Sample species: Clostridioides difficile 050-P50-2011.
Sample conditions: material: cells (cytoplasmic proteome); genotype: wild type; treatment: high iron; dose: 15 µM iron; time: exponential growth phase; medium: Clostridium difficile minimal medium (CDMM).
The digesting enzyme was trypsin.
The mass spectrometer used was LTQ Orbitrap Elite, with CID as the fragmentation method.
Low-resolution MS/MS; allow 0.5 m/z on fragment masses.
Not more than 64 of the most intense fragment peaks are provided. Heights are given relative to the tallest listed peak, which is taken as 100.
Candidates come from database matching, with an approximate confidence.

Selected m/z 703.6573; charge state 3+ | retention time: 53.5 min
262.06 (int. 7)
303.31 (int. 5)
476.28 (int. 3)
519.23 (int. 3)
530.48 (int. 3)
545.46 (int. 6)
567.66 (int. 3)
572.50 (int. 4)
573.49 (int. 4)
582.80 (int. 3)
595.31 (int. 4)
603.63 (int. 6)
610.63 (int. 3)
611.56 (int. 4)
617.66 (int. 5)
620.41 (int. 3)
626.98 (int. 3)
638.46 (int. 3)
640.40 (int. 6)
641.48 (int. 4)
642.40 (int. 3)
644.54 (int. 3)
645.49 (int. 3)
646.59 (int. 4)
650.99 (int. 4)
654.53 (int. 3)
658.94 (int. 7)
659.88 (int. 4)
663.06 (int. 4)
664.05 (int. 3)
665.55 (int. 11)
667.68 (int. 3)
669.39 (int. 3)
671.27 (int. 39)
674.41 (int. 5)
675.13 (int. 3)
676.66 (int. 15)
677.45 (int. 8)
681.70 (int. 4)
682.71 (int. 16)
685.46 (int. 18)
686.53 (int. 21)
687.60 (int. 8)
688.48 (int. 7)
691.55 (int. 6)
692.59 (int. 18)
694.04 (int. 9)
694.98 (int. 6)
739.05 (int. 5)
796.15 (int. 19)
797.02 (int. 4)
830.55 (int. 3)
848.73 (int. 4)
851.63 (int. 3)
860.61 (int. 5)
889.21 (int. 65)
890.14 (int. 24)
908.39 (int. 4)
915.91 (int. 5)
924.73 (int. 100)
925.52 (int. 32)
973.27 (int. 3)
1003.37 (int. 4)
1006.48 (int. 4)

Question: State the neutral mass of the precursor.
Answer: By the relation M = (m/z − 1.00728) × 3, M is 2107.950 Da.

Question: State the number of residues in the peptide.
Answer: Length: 19 residues.

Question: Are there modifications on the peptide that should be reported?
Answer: Yes, it carries oxidation on M2.

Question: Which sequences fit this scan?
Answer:
1. NM[+15.9949]AGENEIALTFDDGPDKR - confident

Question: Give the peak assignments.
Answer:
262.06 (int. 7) [b2]
303.31 (int. 5) [y2]
476.28 (int. 3) [none]
519.23 (int. 3) [b5]
530.48 (int. 3) [none]
545.46 (int. 6) [none]
567.66 (int. 3) [none]
572.50 (int. 4) [none]
573.49 (int. 4) [none]
582.80 (int. 3) [none]
595.31 (int. 4) [none]
603.63 (int. 6) [none]
610.63 (int. 3) [none]
611.56 (int. 4) [none]
617.66 (int. 5) [none]
620.41 (int. 3) [none]
626.98 (int. 3) [none]
638.46 (int. 3) [none]
640.40 (int. 6) [none]
641.48 (int. 4) [none]
642.40 (int. 3) [none]
644.54 (int. 3) [none]
645.49 (int. 3) [none]
646.59 (int. 4) [none]
650.99 (int. 4) [none]
654.53 (int. 3) [none]
658.94 (int. 7) [none]
659.88 (int. 4) [none]
663.06 (int. 4) [none]
664.05 (int. 3) [none]
665.55 (int. 11) [y12-18(2+) or y18(3+)]
667.68 (int. 3) [none]
669.39 (int. 3) [none]
671.27 (int. 39) [none]
674.41 (int. 5) [y12(2+)]
675.13 (int. 3) [none]
676.66 (int. 15) [none]
677.45 (int. 8) [none]
681.70 (int. 4) [none]
682.71 (int. 16) [none]
685.46 (int. 18) [none]
686.53 (int. 21) [none]
687.60 (int. 8) [none]
688.48 (int. 7) [none]
691.55 (int. 6) [none]
692.59 (int. 18) [none]
694.04 (int. 9) [none]
694.98 (int. 6) [none]
739.05 (int. 5) [y13(2+)]
796.15 (int. 19) [y14(2+)]
797.02 (int. 4) [none]
830.55 (int. 3) [none]
848.73 (int. 4) [none]
851.63 (int. 3) [none]
860.61 (int. 5) [y15(2+)]
889.21 (int. 65) [y16(2+)]
890.14 (int. 24) [none]
908.39 (int. 4) [none]
915.91 (int. 5) [none]
924.73 (int. 100) [y17(2+)]
925.52 (int. 32) [none]
973.27 (int. 3) [none]
1003.37 (int. 4) [none]
1006.48 (int. 4) [none]

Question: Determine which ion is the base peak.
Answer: The peak at m/z 924.73 is assigned to y17(2+), which represents the last 17 residues (AGENEIALTFDDGPDKR), charge 2+.